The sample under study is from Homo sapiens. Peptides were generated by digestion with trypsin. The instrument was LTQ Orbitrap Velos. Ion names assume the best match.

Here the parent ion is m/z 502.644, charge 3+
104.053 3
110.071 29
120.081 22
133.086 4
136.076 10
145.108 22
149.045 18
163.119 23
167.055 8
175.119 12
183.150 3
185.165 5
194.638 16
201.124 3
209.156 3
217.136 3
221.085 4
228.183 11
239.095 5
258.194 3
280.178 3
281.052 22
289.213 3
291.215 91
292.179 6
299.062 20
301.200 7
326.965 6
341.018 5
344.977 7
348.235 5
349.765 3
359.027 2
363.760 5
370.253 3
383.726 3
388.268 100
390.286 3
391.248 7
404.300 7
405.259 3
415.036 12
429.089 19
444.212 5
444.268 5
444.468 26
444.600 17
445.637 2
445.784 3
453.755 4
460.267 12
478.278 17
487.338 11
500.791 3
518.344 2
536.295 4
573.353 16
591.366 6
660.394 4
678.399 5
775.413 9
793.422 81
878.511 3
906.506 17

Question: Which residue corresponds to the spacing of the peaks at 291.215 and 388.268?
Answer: The step is 97.053; proline (P) has residue mass 97.053 and matches it.

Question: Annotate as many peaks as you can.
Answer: 120.081 imm F, 194.638 y2 2+, 201.124 internal SI, 291.215 y1, 292.179 b1, 388.268 y2, 391.248 b2, 460.267 b3-H2O, 478.278 b3, 487.338 y3, 573.353 b4-H2O, 591.366 b4, 678.399 b5, 775.413 b6-H2O, 793.422 b6, 878.511 a7, 906.506 b7

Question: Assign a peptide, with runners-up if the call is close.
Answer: (itraq4)-FVSISDLLVPK(itraq4) (confidence 99%)

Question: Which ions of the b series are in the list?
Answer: b1, b2, b3, b4, b5, b6 and b7.